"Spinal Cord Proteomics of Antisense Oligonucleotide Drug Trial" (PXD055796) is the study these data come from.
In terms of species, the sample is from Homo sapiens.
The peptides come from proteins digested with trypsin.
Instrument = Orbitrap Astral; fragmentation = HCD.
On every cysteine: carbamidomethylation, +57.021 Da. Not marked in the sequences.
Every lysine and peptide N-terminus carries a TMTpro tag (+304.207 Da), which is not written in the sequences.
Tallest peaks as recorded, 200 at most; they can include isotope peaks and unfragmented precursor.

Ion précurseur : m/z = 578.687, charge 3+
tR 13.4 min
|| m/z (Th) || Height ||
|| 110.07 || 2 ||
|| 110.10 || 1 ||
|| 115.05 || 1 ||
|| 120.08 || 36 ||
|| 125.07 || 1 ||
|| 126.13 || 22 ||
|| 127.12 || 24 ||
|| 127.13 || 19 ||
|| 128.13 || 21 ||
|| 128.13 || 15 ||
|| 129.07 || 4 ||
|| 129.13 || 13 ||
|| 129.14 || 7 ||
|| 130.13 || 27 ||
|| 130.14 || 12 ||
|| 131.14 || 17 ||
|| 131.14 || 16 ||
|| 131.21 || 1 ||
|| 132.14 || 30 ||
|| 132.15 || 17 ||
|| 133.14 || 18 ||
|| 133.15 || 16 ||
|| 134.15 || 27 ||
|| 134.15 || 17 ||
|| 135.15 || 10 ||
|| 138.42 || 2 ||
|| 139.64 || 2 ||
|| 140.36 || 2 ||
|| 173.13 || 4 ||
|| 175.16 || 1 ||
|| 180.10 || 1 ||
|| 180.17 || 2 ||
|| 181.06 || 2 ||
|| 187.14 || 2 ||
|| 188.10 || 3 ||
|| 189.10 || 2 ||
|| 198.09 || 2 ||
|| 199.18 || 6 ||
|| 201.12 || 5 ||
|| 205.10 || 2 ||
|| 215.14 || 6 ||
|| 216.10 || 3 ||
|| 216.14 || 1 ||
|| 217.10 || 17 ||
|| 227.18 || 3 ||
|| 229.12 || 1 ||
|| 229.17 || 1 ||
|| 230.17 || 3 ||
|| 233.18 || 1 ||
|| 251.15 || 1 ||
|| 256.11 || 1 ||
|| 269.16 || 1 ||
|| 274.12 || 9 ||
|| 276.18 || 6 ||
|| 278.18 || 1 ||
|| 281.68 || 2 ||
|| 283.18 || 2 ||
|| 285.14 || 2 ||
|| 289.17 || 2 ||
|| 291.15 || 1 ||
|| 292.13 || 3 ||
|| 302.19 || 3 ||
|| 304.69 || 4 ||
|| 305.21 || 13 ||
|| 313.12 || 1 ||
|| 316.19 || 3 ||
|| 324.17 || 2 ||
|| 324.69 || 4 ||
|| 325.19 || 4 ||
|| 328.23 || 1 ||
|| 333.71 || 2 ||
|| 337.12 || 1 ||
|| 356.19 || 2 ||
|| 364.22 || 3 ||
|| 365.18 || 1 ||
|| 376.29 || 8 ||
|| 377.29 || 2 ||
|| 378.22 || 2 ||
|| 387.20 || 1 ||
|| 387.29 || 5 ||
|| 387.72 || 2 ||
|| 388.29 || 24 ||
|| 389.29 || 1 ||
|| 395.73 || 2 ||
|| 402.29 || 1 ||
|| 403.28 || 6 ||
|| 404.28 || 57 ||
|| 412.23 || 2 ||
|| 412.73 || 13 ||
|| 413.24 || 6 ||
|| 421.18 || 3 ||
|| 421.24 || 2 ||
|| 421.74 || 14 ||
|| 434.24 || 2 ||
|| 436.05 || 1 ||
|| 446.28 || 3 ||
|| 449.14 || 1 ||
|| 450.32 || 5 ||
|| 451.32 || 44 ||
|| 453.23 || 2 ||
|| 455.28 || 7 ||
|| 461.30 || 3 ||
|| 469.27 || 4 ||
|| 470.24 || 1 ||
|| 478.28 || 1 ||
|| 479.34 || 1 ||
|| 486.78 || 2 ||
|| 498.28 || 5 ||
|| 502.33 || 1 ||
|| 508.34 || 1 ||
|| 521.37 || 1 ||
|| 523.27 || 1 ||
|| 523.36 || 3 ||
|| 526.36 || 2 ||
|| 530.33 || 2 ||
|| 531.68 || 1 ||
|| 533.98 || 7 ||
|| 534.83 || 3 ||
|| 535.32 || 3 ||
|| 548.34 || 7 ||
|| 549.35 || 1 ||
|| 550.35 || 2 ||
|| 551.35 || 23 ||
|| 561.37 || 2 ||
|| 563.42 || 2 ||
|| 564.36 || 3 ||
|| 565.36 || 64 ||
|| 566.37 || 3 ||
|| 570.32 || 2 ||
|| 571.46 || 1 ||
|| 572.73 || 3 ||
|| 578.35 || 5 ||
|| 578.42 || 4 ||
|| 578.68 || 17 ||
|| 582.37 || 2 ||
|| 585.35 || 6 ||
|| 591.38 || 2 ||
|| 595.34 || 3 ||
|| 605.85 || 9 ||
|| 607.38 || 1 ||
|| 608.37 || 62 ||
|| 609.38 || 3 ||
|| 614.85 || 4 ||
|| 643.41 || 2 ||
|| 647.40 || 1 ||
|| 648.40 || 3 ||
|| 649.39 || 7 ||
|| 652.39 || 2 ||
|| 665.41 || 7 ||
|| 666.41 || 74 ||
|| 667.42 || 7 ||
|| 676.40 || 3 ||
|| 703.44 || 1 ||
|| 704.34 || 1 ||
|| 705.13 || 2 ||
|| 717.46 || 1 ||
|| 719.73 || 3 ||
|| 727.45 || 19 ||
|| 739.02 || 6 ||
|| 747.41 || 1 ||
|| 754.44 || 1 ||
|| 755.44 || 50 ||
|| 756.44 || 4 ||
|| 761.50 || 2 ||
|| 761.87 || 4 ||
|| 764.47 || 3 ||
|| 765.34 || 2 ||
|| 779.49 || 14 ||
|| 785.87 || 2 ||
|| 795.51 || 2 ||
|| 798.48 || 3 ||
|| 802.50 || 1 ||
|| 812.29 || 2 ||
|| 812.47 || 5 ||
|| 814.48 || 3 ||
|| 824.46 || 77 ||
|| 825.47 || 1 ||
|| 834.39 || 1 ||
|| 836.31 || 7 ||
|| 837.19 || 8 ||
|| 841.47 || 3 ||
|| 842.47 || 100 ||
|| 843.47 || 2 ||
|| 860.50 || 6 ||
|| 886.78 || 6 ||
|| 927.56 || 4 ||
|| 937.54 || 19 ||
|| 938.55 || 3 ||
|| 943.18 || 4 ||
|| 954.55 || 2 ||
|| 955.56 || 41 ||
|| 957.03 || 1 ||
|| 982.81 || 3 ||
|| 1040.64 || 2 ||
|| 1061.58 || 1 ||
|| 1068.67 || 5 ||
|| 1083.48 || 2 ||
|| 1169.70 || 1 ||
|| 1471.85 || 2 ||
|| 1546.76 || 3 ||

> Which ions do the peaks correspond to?
y1	451.32
y2	565.36
y3	666.41
y3²⁺	333.71
y4	779.49
b1	404.28
b2	551.35
b3	608.37
b4	755.44
b5	842.47
b6	955.56
b8	1169.70
y2-NH3	548.34
y3-H2O	648.40
y3-NH3	649.39
y3-NH3²⁺	325.19
b5-H2O	824.46
b6-H2O	937.54
a1	376.29
a4	727.45
a5	814.48
a6	927.56
precursor³⁺	578.68
int. SL-CO	173.13
int. IT-CO	187.14
int. TN-CO	188.10
int. TN-H2O	198.09
int. LI-CO	199.18
int. SL	201.12
int. FG	205.10
int. IT	215.14
int. TN	216.10
int. LI	227.18
int. GFS-H2O	274.12
int. GFS	292.13
Imm-F	120.08
whole tag	305.21
tag reporter	126.13
tag reporter	127.12
tag reporter	127.13
tag reporter	128.13
tag reporter	128.13
tag reporter	129.13
tag reporter	129.14
tag reporter	130.13
tag reporter	130.14
tag reporter	131.14
tag reporter	131.14
tag reporter	132.14
tag reporter	132.15
tag reporter	133.14
tag reporter	133.15
tag reporter	134.15
tag reporter	134.15
tag reporter	135.15
int. IT iso1	216.14
a1 iso1	377.29
y2 iso1	566.37
b3 iso1	609.38
y3 iso1	667.42
b4 iso1	756.44
b5-H2O iso1	825.47
b5 iso1	843.47

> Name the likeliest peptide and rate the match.
VFGFSLITNK [very strong, 99%]